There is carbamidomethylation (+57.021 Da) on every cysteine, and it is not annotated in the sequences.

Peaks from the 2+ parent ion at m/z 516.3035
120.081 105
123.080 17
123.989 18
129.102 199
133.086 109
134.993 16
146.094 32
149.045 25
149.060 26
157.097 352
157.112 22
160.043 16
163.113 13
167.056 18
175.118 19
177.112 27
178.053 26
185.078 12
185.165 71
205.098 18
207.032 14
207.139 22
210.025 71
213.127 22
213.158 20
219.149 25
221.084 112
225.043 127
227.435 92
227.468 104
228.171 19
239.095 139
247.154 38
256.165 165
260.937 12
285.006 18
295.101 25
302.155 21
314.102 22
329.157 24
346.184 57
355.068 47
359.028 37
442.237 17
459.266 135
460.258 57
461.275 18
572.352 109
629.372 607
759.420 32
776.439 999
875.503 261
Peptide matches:
1) (carb)-LVFGLLNGR | 0.90
Chemical formula: C47H78N14O12 | Calculated monoisotopic mass: 1030.5924 Da | Matched intensity: 68% | Cleavages seen: 7 of 8 | Precursor neutral mass: 1030.592 Da | Order not shown by the fragments: N7-G8
Peak assignments:
| m/z | ion |
|---|---|
| 120.081 | immonium F |
| 129.102 | a1 |
| 157.097 | b1 |
| 175.118 | y1 |
| 205.098 | int. FG |
| 228.171 | a2 |
| 256.165 | b2 |
| 329.157 | y3-NH3 |
| 346.184 | y3 |
| 459.266 | y4 |
| 460.258 | b4 |
| 572.352 | y5 |
| 629.372 | y6 |
| 759.420 | y7-NH3 |
| 776.439 | y7 |
| 875.503 | y8 |

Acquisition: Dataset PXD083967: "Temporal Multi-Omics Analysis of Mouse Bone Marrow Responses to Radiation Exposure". The sample originates from Mus musculus. The sample: strain: C57BL/6; material: bone marrow; method: proteomics LC-MS/MS, Orbitrap Exploris 240. Protein cleavage by trypsin.